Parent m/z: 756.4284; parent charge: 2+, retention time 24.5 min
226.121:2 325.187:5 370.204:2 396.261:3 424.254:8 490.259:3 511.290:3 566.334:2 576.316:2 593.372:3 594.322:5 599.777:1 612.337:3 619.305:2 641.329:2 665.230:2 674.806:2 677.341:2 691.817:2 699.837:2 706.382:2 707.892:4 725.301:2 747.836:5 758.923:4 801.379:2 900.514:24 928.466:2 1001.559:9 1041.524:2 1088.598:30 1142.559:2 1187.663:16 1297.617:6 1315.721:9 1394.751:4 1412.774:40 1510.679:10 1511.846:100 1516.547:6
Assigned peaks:
- 490.259: y4
- 900.514: y8
- 1001.559: y9
- 1088.598: y10
- 1187.663: y11
- 1315.721: y12
- 1412.774: y13
- 325.187: b3
- 424.254: b4
- 511.290: b5
- 612.337: b6
- 1394.751: y13-H2O
- 594.322: b6-H2O
- 396.261: a4
- 1511.846: precursor
Top candidate: VPQVSTPTLVEVSR
Reliability: 99%
Close rivals: none
PTMs: none
Formula: C66H114N18O22
Theoretical neutral mass: 1510.8355 Da
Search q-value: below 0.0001

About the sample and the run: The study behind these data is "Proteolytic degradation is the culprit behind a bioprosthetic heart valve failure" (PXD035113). Material from Homo sapiens was analysed. Proteins were subjected to digestion with trypsin. Measurements were performed with maXis as the instrument.